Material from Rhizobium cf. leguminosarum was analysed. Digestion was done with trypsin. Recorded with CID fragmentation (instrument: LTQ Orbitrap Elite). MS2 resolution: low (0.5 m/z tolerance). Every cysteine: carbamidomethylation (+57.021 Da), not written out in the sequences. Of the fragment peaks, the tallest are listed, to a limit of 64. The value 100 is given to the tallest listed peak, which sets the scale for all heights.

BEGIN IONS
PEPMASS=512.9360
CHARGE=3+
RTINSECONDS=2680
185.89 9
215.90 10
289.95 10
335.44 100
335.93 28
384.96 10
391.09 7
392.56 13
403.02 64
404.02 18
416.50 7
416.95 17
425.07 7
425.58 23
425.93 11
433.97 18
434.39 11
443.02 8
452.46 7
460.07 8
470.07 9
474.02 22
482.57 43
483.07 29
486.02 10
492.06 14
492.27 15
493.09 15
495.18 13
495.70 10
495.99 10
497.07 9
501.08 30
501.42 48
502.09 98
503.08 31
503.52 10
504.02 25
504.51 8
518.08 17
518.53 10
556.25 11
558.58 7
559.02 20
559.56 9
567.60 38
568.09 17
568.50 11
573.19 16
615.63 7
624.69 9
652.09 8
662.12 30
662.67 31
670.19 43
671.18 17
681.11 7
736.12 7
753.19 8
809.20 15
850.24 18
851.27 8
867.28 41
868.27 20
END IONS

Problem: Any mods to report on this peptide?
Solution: No, nothing to report.

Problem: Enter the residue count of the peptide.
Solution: Length: 14 residues.

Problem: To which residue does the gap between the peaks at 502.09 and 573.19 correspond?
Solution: The step is 71.10; alanine (A) has residue mass 71.04 and matches it.

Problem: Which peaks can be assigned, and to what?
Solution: 289.95 = y2, 403.02 = y3, 502.09 = y4, 573.19 = y5, 670.19 = y6, 335.44 = y6 2+, 392.56 = y7 2+, 443.02 = y8 2+, 662.67 = y12 2+, 652.09 = b6, 753.19 = b7, 867.28 = b8, 482.57 = b9 2+, 518.08 = b10 2+, 567.60 = b11 2+, 391.09 = b4-NH3, 736.12 = b7-NH3, 425.07 = b8-H2O 2+, 558.58 = b11-H2O 2+, 185.89 = a2, 434.39 = b8 2+ or y8-H2O 2+, 624.69 = b12 2+ or y11-H2O 2+, 404.02 = y3 13C, 503.08 = y4 13C, 671.18 = y6 13C, 868.27 = b8 13C

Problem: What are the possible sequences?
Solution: NVGHLMTNPAVLDR
Match confidence: almost certain
Other possibilities: -

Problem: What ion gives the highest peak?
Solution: Identity of m/z 335.44: y6 2+ - the last 6 residues (PAVLDR), charge 2+.